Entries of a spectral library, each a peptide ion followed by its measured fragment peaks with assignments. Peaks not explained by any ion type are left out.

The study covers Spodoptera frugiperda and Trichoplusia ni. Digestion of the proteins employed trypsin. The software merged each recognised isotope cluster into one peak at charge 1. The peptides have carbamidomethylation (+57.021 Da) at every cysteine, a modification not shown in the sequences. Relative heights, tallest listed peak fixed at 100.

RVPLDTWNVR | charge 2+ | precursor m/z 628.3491
175.1186	3	y1
228.1822	2	a2
256.1769	1	b2
581.3428	7	b5
619.8320	5	precursor-NH3(2+)
675.3586	7	y5
682.3834	2	b6
982.5108	3	b8
1000.5209	7	y8
1099.5944	3	y9
1255.6930	100	precursor
Conf.: confident

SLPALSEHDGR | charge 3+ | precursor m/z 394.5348
141.1021	26	PA-CO internal
169.0973	32	PA internal
173.1288	100	a2
175.1189	24	y1
183.1136	5	b2-H2O
201.1231	25	b2
232.1413	34	y2
242.6178	5	y4(2+)
282.1789	5	LPA internal
327.8318	5	y9(3+)
347.1693	8	y3
350.6540	10	y6(2+)
442.7159	8	y8(2+)
484.2274	19	y4
613.2668	7	y5
700.3009	70	y6
813.3864	69	y7
884.4169	22	y8
Conf.: confident

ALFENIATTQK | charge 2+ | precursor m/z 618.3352
120.0809	68	imm. F
129.1021	21	y1-H2O
147.1125	26	y1
157.1337	80	a2
185.1284	59	b2
244.0906	6	EN internal
249.1243	13	FE-CO internal
258.1434	9	y2-NH3
275.1713	10	y2
277.1184	28	FE internal
332.1955	8	b3
376.2201	30	y3
391.1595	13	FEN internal
477.2683	31	y4
548.3026	67	y5
661.3854	19	y6
775.4319	85	y7
904.4759	97	y8
1051.5458	100	y9
Conf.: confident

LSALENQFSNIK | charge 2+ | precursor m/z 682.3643
129.1021	8	y1-H2O
147.1128	20	y1
157.1337	11	AL-CO internal
173.1286	12	a2
183.1131	49	b2-H2O
185.1284	7	AL internal
201.1230	24	b2
228.1348	6	NI internal
243.1103	6	NQ internal
254.1502	59	b3-H2O
260.1957	7	y2
272.1611	36	b3
374.2411	8	y3
461.2702	33	y4
608.3390	27	y5
719.3697	7	y6-NH3
736.4041	10	y6
850.4399	64	y7
961.4750	7	y8-H2O
962.4631	10	y8-NH3
979.4850	100	y8
1092.5732	43	y9
1104.5112	7	b10
1163.6024	22	y10
1250.6469	18	y11
Conf.: confident